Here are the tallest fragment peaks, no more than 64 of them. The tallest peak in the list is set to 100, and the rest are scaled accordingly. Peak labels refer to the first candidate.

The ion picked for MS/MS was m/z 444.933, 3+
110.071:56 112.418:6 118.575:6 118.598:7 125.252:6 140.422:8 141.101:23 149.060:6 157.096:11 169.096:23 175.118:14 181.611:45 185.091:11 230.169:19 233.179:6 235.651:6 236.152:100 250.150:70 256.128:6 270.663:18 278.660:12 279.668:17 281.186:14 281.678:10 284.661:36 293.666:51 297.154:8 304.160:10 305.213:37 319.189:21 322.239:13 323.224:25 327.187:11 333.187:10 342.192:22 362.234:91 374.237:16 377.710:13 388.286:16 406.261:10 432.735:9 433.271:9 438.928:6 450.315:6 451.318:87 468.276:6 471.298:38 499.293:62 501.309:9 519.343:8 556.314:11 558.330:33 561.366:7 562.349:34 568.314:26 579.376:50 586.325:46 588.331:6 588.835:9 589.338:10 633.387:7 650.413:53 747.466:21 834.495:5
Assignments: {"451.318": "y1 +K(tmtpro)", "579.376": "y2 +Q", "650.413": "y3 +A", "747.466": "y4 +P", "374.237": "y4++", "834.495": "y5 +S", "362.234": "b1 +(tmtpro)-G", "499.293": "b2 +H", "250.150": "b2++", "586.325": "b3 +S", "293.666": "b3++", "342.192": "b4++ +P", "377.710": "b5++ +A", "561.366": "y2-H2O", "562.349": "y2-NH3", "281.678": "y2-NH3++", "633.387": "y3-NH3", "568.314": "b3-H2O", "284.661": "b3-H2O++", "333.187": "b4-H2O++", "432.735": "b6-H2O++", "471.298": "a2", "558.330": "a3", "438.928": "p-H2O+++", "141.101": "internal-PA-CO", "157.096": "internal-SP-CO", "169.096": "internal-PA", "185.091": "internal-SP", "256.128": "internal-SPA", "297.154": "internal-PAQ", "110.071": "Imm-H", "305.213": "cleaved tag"}
Likeliest peptide: (tmtpro)-GHSPAQK(tmtpro)
Chance of being right: 0.99
Other contenders: n/a
Modified residues: a TMTpro tag on the N-terminus and a TMTpro tag on K7; Molecular formula: C46[13C]14H99N13[15N]4O16; Explained intensity: 68%; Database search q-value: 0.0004; Precursor neutral mass: 1331.777 Da

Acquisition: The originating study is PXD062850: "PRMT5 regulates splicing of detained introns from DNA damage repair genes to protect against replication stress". The sample material stems from Homo sapiens. Sample conditions: material: Merkel cell carcinoma cells. Peptides were produced with trypsin as the protease. Measured on Orbitrap Eclipse (HCD).